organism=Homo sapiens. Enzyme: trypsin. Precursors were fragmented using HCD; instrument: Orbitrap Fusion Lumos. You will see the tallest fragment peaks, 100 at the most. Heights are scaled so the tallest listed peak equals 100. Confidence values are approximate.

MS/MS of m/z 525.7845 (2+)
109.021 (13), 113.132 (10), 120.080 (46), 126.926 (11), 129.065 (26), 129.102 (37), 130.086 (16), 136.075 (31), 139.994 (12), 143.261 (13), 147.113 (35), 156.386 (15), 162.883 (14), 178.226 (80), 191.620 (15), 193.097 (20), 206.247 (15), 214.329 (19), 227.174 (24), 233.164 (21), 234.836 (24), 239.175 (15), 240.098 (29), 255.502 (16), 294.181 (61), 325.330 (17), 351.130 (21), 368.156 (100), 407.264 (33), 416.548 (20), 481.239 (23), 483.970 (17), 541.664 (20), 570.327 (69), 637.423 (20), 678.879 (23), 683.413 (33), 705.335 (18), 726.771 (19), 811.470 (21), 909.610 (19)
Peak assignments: 120.080 (imm(F)), 129.102 (y1-H2O), 130.086 (y1-NH3), 136.075 (imm(Y)), 147.113 (y1), 240.098 (b2), 294.181 (y2), 351.130 (b3-NH3), 368.156 (b3), 407.264 (y3), 481.239 (b4), 570.327 (y4), 683.413 (y5), 811.470 (y6)
Proposed peptide: (-17.03)-QQQLYIFK
Certainty: 99%
Precursor error: -0.1 ppm
Matched intensity: 51%
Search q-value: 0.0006
Source protein: Matrix metalloproteinase-28 (MMP28, Q9H239)
Location: 336-343
Organism: Homo sapiens
Order not fixed by the main ion series: Q1-Q2